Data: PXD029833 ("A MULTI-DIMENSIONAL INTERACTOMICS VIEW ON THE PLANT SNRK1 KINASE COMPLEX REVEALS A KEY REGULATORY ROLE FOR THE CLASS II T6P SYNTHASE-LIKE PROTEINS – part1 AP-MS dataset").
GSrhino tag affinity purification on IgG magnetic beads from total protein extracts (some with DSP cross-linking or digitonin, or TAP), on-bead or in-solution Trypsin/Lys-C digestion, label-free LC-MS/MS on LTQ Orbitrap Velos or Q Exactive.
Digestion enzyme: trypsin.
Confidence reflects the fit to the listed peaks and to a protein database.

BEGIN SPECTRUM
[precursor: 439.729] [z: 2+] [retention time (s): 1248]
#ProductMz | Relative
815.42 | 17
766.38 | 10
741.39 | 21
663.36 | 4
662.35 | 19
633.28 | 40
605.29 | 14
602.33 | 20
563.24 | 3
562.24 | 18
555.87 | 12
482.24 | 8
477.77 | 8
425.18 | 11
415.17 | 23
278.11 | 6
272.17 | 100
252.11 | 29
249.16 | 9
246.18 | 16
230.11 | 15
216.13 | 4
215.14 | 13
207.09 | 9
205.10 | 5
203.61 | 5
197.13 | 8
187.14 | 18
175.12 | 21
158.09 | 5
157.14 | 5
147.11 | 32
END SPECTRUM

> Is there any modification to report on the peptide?
No, there is none to report.

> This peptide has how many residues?
The peptide is 7 residues long.

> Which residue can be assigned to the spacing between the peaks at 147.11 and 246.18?
The gap is 99.07, which matches valine (V), residue mass 99.07.

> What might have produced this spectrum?
HNYFAVK
Estimated probability: 99%

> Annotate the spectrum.
147.11 (y1), 246.18 (y2), 741.39 (y6), 252.11 (b2), 415.17 (b3), 562.24 (b4), 633.28 (b5), 605.29 (a5), 425.18 (NYF internal)

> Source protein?
Pectinesterase 2 (PME2, Q42534), residues 107 to 113 (shared; other genes: 2).

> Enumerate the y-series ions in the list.
y1, y2 and y6.